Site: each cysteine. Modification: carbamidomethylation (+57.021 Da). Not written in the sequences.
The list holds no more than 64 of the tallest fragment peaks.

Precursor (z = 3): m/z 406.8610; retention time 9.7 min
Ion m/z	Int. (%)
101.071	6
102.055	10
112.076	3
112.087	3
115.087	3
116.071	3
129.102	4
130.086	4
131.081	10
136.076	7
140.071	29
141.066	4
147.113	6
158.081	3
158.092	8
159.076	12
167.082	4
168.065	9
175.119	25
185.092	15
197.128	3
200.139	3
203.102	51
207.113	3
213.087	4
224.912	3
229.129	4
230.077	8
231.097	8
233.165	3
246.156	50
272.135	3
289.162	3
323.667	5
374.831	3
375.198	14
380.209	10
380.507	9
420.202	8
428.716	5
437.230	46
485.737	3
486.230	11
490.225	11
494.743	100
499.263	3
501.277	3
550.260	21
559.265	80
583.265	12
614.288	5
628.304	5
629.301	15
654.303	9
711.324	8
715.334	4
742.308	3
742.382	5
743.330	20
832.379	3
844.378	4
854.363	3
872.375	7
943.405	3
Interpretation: TEDNIRDEAR
Confidence: 99%
Modifications: none
Elemental formula: C47H79N17O21
Share of listed intensity explained: 67%
Backbone bonds with an ion: 9 of 9
Observed mass: 1217.561 Da
Matched peaks: 102.055 -> E immonium; 112.087 -> R-NH3 immonium; 158.092 -> y1-NH3; 175.119 -> y1; 203.102 -> a2; 213.087 -> b2-H2O; 229.129 -> y2-NH3; 230.077 -> internal DN; 231.097 -> b2; 246.156 -> y2; 272.135 -> internal RD; 323.667 -> y5++; 375.198 -> y3; 380.209 -> y6++; 428.716 -> y7-NH3++; 437.230 -> y7++; 485.737 -> y8-H2O++; 486.230 -> y8-NH3++; 490.225 -> y4; 494.743 -> y8++; 499.263 -> internal DNIR; 550.260 -> y9-H2O++; 559.265 -> y9++; 629.301 -> y5-NH3; 742.382 -> y6-NH3; 844.378 -> b7

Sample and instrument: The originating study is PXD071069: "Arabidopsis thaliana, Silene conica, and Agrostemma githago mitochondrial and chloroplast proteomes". Sample details: organism: Arabidopsis thaliana; strain: Col-0; material: purified chloroplasts from rosette leaves; time: about 9 weeks after sowing; medium: potting mix, short day (10 h light); extract: PreOmics iST lysis, S-trap tryptic digest. Digestion of the proteins employed trypsin. Spectra were recorded on Q Exactive HF using HCD fragmentation.